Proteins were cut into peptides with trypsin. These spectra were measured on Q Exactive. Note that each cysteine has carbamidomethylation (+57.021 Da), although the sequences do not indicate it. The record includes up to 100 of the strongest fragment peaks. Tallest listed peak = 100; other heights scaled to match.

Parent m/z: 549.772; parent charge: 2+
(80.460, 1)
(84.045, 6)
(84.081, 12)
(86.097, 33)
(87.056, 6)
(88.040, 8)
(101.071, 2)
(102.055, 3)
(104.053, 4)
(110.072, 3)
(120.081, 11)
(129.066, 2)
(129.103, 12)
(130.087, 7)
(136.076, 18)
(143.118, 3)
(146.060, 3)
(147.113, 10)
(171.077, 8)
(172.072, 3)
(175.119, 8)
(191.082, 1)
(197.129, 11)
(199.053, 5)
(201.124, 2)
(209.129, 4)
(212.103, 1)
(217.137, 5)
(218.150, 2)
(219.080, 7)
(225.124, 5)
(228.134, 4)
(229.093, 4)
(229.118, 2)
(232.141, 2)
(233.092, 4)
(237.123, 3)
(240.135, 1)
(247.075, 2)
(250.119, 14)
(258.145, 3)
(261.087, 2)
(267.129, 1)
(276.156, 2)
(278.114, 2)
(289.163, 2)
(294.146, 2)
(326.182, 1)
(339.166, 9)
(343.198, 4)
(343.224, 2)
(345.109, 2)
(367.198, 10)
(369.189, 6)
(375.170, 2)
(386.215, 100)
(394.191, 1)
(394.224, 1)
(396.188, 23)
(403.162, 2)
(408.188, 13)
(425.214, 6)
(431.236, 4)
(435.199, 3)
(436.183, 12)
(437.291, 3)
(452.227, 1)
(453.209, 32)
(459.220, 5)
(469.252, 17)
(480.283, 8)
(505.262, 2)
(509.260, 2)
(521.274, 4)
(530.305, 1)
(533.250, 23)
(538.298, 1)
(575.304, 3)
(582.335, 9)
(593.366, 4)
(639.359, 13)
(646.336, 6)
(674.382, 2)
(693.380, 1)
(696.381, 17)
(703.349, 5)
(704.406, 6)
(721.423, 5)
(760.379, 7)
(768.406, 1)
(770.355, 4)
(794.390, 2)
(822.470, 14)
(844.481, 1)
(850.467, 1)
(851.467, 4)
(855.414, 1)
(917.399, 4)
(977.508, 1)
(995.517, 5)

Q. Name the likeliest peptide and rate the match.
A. [-17.0265]-QINGGLM[+15.9949]PGGR
Confidence: 99%

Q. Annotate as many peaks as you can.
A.
386.215 y4
86.097 immonium L/I
453.209 b5
533.250 y5
396.188 b4
696.381 y8-CH4SO
469.252 y5-CH4SO
639.359 y7-CH4SO
436.183 b5-NH3
197.129 a2
339.166 b3
582.335 y6-CH4SO
175.119 y1
760.379 y8
369.189 y4-NH3
87.056 immonium N
84.045 a1
425.214 a5
646.336 y6
703.349 y7
225.124 b2
228.134 int(IN)
229.093 int(NGG)
104.053 immonium M
435.199 b5-H2O
172.072 int(NG)
101.071 immonium Q
232.141 y2
375.170 int(GGLM[+15.9949])
289.163 y3
212.103 int(PGG)
267.129 y5²⁺
Likely interfering peptide: NYTQIIGYK [z=2] - y1 147.113, b2 278.114, y3 367.198, y4 480.283, y5 593.366, y6 721.423, y7 822.470